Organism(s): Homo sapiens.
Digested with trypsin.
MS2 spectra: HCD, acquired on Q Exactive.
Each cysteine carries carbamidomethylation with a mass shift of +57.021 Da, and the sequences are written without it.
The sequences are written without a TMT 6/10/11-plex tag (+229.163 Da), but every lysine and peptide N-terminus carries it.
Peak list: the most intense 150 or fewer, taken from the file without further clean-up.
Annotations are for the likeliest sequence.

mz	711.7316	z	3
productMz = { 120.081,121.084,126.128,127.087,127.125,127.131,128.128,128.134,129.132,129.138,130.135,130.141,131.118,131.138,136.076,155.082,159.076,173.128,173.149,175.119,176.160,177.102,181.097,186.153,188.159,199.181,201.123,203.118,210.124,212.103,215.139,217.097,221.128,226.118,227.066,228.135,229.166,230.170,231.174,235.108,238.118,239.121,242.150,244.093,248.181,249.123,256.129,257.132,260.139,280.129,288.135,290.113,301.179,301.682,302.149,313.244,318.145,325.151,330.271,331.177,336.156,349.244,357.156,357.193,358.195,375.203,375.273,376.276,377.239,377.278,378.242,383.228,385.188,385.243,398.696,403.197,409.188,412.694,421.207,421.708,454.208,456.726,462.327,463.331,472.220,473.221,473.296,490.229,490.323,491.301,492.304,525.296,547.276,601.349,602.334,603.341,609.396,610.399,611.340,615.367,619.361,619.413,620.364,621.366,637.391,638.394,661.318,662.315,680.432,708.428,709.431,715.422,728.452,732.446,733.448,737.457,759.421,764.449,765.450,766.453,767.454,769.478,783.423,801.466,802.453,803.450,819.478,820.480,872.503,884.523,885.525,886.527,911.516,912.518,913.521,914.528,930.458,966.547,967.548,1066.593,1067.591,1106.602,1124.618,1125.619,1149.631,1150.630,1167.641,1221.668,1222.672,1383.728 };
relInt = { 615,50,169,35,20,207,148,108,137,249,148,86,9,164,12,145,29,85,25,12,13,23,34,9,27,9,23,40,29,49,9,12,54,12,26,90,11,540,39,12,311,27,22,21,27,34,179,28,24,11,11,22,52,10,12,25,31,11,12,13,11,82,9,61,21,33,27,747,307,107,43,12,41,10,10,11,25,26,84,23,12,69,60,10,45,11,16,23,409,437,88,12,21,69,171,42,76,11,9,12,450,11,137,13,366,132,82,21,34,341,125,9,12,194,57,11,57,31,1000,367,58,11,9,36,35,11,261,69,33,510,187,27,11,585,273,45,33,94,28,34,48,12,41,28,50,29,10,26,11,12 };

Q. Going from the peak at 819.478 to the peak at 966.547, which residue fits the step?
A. Taking the difference yields 147.069, in agreement with phenylalanine (F), residue mass 147.068.

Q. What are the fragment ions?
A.
120.081 → F immonium
121.084 → F immonium isotope
126.128 → reporter ion
127.087 → PG-28 internal
127.125 → reporter ion
127.131 → reporter ion
128.128 → reporter ion
128.134 → reporter ion
129.132 → reporter ion
129.138 → reporter ion
130.135 → reporter ion
130.141 → reporter ion
131.138 → reporter ion
155.082 → PG internal
159.076 → GT internal
173.128 → SL-28 internal
201.123 → SL internal
217.097 → FS-18 internal
221.128 → TF-28 internal
230.170 → whole tag
231.174 → whole tag isotope
235.108 → FS internal
238.118 → PGT-18 internal
239.121 → PGT-18 internal isotope
242.150 → LQ internal
244.093 → QD internal
249.123 → TF internal
256.129 → PGT internal
257.132 → PGT internal isotope
301.179 → y3-18^2+
301.682 → y3-18^2+ isotope
302.149 → GFP internal
318.145 → TFS-18 internal
336.156 → TFS internal
349.244 → a1
376.276 → y1
377.239 → b1
377.278 → y1 isotope
378.242 → b1 isotope
403.197 → FPGT internal
462.327 → a2
463.331 → a2 isotope
473.296 → y2-18
490.229 → PGTFS internal
490.323 → b2
491.301 → y2
492.304 → y2 isotope
525.296 → y7-18^2+
601.349 → y3-18
602.334 → y3-17
603.341 → y3-17 isotope
609.396 → a3
610.399 → a3 isotope
611.340 → y9^2+
619.361 → y3
620.364 → y3 isotope
621.366 → y3 2nd isotope
637.391 → b3
638.394 → b3 isotope
680.432 → a4
708.428 → b4
709.431 → b4 isotope
715.422 → y4-17
732.446 → y4
733.448 → y4 isotope
737.457 → a5
765.450 → b5
766.453 → b5 isotope
767.454 → b5 2nd isotope
801.466 → y5-18
802.453 → y5-17
803.450 → y5-17 isotope
819.478 → y5
820.480 → y5 isotope
884.523 → a6
885.525 → a6 isotope
886.527 → a6 2nd isotope
912.518 → b6
913.521 → b6 isotope
914.528 → b6 2nd isotope
966.547 → y6
967.548 → y6 isotope
1066.593 → b8
1067.591 → y7
1106.602 → y8-18
1124.618 → y8
1125.619 → y8 isotope
1149.631 → b9-18
1150.630 → b9-18 isotope
1167.641 → b9
1221.668 → y9
1222.672 → y9 isotope
1383.728 → b11-18

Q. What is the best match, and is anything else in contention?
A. FLFAGFPGTFSLQDK
How sure: very strong
Runners-up: none in contention

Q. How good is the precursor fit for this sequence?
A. m/z calculated: 711.7310. Resulting error: +0.8 ppm.

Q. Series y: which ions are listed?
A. y1, y2, y3, y4, y5, y6, y7, y8 and y9.

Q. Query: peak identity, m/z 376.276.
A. The annotation at m/z 376.276 is y1, which stands for the last residue (K), charge 1+.

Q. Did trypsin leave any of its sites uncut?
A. Zero.